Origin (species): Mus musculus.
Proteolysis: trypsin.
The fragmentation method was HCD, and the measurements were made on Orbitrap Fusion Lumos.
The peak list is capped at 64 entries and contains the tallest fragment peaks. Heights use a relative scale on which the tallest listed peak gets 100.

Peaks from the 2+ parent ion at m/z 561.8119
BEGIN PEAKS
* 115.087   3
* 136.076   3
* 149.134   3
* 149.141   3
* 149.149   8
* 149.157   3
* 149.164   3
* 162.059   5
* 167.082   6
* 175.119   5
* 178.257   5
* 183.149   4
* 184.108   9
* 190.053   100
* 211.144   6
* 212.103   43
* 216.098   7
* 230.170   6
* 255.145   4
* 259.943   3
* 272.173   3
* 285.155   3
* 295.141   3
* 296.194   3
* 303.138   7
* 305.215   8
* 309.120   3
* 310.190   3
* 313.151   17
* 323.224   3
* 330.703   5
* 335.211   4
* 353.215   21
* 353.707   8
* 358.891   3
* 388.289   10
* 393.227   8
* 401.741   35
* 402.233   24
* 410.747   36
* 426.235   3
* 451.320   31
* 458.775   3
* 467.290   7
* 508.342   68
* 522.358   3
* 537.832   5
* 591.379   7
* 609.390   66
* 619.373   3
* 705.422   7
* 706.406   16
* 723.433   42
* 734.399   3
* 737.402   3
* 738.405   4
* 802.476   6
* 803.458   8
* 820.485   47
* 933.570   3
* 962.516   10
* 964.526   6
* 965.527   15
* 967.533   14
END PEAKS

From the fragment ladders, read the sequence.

Precursor (2+) at m/z 561.8119: neutral mass 1121.609 Da.

The y ions, taken from the C-terminus, build up from water plus a proton (19.018):
y1 451.320: +432.302 = K(+304.21)
y2 508.342: +57.022 = G
y3 609.390: +101.048 = T
y4 723.433: +114.043 = N
y5 820.485: +97.052 = P
y6 933.570: +113.085 = L/I
Delta mass, final y ion to intact peptide (MH+): 189.05 = M(+15.99) with the terminal +42.01

b series read N-terminus first; origin at a proton (1.007):
b1 190.053: +189.046 = M(+15.99) with the terminal +42.01
b2 303.138: +113.085 = L/I

We match the spectrum to (+42.01)-M(+15.99)LPNTGK(+304.21), calculated mass 1121.608 Da. The ladders do not distinguish L from I.

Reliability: high, 99%
Ions assigned:
162.06 a1
183.15 int. LP-CO
184.11 int. PN-CO
190.05 b1
211.14 int. LP
212.10 int. PN
216.10 int. NT
295.14 int. PNT-H2O
303.14 b2
305.22 intact tag
313.15 int. PNT
353.22 y4-H2O 2+
353.71 y4-NH3 2+
401.74 y5-H2O 2+
402.23 y5-NH3 2+
410.75 y5 2+
426.24 int. LPNT
451.32 y1
458.78 y6-NH3 2+
467.29 y6 2+
508.34 y2
591.38 y3-H2O
609.39 y3
705.42 y4-H2O
706.41 y4-NH3
723.43 y4
802.48 y5-H2O
803.46 y5-NH3
820.49 y5
933.57 y6